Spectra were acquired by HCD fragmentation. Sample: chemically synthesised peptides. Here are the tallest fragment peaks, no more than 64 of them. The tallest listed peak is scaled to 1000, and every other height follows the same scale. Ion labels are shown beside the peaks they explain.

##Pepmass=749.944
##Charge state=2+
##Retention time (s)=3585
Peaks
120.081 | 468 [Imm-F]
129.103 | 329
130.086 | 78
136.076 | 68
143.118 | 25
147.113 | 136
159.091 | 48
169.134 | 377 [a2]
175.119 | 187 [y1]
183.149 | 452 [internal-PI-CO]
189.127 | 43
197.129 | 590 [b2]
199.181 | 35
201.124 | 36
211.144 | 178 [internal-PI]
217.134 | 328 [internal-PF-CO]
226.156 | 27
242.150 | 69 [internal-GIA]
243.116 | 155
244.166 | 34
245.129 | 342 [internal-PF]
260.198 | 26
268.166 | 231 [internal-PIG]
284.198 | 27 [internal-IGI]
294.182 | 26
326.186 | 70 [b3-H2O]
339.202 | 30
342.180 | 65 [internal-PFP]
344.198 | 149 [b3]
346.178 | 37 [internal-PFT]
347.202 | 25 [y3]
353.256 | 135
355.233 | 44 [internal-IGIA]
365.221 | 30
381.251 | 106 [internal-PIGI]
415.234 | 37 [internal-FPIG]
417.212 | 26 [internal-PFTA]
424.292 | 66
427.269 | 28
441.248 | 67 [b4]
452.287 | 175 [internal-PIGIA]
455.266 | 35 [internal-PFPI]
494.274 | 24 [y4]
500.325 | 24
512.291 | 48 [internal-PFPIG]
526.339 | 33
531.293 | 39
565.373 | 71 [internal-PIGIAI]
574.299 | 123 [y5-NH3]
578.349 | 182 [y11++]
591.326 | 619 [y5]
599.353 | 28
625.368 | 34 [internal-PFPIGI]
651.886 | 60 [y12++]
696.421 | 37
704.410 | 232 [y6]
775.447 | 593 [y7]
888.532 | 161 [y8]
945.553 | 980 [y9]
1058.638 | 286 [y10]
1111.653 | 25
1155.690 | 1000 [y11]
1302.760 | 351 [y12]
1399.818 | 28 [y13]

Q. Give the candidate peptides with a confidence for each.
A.
#1 VPFPIGIAIPFTAR, high

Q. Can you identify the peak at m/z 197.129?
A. m/z 197.129 is b2: the first 2 residues (VP), charge 1+.

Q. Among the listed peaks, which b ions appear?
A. b2, b3 and b4.